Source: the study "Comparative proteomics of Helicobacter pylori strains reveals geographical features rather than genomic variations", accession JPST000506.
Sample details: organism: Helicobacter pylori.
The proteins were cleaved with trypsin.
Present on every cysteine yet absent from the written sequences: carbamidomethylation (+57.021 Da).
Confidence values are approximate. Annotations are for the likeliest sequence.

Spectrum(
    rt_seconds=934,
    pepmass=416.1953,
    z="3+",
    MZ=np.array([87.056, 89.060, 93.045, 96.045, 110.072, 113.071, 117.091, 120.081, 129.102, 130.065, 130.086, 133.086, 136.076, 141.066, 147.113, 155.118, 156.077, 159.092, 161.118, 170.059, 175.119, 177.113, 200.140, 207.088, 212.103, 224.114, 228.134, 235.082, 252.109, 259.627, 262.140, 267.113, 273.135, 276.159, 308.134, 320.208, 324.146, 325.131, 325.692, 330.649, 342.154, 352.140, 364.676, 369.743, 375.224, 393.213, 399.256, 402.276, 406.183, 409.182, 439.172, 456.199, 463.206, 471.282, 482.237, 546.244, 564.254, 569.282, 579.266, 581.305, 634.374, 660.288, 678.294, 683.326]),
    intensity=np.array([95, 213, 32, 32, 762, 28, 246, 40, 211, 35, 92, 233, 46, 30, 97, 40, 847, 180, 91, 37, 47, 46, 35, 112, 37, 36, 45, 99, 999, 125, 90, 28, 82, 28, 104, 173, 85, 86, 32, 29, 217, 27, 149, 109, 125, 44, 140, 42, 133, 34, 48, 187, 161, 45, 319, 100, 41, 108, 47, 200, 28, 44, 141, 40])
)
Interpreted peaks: y1 (156.077); y2 (342.154); y3 (456.199); y4 (569.282); y5 (683.326); b2 (252.109); b4 (406.183); b5 (463.206); b6 (564.254); b7 (678.294); y2-H2O (324.146); y3-NH3 (439.172); b2-NH3 (235.082); b7-H2O (660.288); b7-H2O^2 (330.649); a2 (224.114); int NI-CO (200.140); int NP (212.103); int NI (228.134); imm(N) (87.056); imm(H) (110.072); imm(W) (159.092)
Putative peptide: HNPGGTNINWH (99%)
Molecular formula: C54H75N19O16
Monoisotopic mass: 1245.5639 Da
Explained intensity: 53%
Bond coverage: 8 of 10
Specificity: one end was not made by the enzyme